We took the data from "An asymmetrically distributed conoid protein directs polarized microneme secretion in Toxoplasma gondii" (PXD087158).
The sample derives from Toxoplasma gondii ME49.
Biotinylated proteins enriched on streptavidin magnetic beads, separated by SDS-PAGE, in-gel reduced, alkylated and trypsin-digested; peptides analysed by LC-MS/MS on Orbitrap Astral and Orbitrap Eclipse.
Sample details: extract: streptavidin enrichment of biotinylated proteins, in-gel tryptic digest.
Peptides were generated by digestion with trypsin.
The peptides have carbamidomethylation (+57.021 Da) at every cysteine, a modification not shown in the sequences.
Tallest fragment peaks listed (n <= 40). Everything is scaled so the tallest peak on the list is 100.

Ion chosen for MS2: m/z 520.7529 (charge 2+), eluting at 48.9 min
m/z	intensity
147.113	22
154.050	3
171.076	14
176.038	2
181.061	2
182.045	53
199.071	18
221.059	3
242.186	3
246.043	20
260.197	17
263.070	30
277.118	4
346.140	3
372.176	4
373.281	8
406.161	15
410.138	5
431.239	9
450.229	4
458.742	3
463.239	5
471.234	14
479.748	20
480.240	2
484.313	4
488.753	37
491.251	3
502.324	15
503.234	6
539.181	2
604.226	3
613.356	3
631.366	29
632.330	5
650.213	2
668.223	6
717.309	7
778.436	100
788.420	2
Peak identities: 778.436: y6, 488.753: precursor-CH4SO^2, 263.070: b2, 631.366: y5, 147.113: y1, 199.071: b2-CH4SO, 260.197: y2, 406.161: FEE internal, 502.324: y4, 431.239: y7-CH4SO^2, 373.281: y3, 717.309: b6-CH4SO, 668.223: b5, 463.239: y7^2, 410.138: b3, 277.118: FE internal, 372.176: EEI internal, 484.313: y4-H2O, 613.356: y5-H2O, 604.226: b5-CH4SO, 346.140: b3-CH4SO, 242.186: y2-H2O, 539.181: b4, 650.213: b5-H2O
First choice: DM(+15.99)FEEILK (high, 99%)
Modified residues: oxidation on M2 | Monoisotopic mass: 1039.4896 Da | Precursor mass error: +1.6 ppm | Explained intensity: 69% | Backbone bonds with an ion: 7 of 7 | Protein's organism: Toxoplasma gondii | Measured neutral mass: 1039.491 Da | Order not fixed by the main ion series: none